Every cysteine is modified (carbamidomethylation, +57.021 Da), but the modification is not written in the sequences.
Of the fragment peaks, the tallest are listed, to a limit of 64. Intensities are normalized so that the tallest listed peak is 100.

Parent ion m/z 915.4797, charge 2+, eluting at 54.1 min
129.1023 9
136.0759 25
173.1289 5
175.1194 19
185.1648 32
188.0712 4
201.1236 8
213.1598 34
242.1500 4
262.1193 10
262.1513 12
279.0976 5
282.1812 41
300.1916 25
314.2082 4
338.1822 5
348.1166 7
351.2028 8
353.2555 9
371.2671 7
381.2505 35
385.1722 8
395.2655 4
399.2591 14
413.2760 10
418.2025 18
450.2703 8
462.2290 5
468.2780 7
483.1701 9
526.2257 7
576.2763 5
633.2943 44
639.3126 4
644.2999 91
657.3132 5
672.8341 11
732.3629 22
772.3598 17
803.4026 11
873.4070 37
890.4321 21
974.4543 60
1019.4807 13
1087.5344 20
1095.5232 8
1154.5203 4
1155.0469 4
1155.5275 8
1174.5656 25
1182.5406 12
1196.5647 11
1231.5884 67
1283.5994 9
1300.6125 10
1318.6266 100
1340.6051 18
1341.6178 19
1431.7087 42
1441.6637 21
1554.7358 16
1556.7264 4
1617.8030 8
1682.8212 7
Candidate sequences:
  VLSVISGSLTTQPEGADR - 0.99
PTMs: none; Formula: C77H132N22O29; Calculated monoisotopic mass: 1828.9531 Da; Precursor error: -4.5 ppm; Observed mass: 1828.945 Da; Order taken from the database: V1-L2, P13-E14, G15-D17
Fragment ions:
int. LS-CO: 173.1289
y1: 175.1194
a2: 185.1648
int. LS: 201.1236
b2: 213.1598
b3-H2O: 282.1812
b3: 300.1916
a4: 371.2671
b4-H2O: 381.2505
b4: 399.2591
int. LSVI: 413.2760
y4: 418.2025
y6: 644.2999
y7: 772.3598
y8: 873.4070
y9: 974.4543
y10: 1087.5344
y11: 1174.5656
y12: 1231.5884
y13-H2O: 1300.6125
y13: 1318.6266
y14: 1431.7087
y16: 1617.8030

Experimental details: Proteolysis was carried out with trypsin. Mass spectrometer Q Exactive, fragmentation HCD.